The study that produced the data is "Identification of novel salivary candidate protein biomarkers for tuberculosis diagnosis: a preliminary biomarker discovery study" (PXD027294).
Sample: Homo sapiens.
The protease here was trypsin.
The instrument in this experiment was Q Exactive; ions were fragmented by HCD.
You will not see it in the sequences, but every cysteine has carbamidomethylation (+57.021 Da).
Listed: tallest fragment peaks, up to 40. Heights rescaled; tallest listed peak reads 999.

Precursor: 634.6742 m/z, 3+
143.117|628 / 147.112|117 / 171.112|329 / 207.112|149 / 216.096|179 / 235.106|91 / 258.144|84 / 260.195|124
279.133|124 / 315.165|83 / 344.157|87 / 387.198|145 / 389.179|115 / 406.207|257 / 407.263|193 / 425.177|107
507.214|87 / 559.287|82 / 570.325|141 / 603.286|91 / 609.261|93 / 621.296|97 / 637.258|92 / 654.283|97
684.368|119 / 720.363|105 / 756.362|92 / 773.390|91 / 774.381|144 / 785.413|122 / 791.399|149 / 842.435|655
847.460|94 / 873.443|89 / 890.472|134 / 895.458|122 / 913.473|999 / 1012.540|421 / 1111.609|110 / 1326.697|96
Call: AVSFK(carb)SQVVAGTNYFIK
Chance of being right: 90%
Alternatives: none found
Modified residues: carbamylation on K5
Molecular formula: C88H136N22O25
Calculated mass: 1901.0047 Da
Precursor mass error: -2.1 ppm
Matched intensity: 85%
Protein match: Cystatin-B (CSTB, P04080)
Order taken from the database: A1-V2, F4-K5, S6-Q7
Fragment annotation: 147.112 = y1; 260.195 = y2; 407.263 = y3; 570.325 = y4; 684.368 = y5; 785.413 = y6; 842.435 = y7; 913.473 = y8; 1012.540 = y9; 1111.609 = y10; 1326.697 = y12; 171.112 = b2; 258.144 = b3; 791.399 = b7; 890.472 = b8; 895.458 = y8-H2O; 387.198 = b4-H2O; 559.287 = b5-NH3; 773.390 = b7-H2O; 774.381 = b7-NH3; 873.443 = b8-NH3; 143.117 = a2; 207.112 = internal SF-CO; 216.096 = internal SQ; 235.106 = internal SF; 315.165 = internal SQV; 344.157 = internal AGTN; 406.207 = internal SFK(carb); 425.177 = internal NYF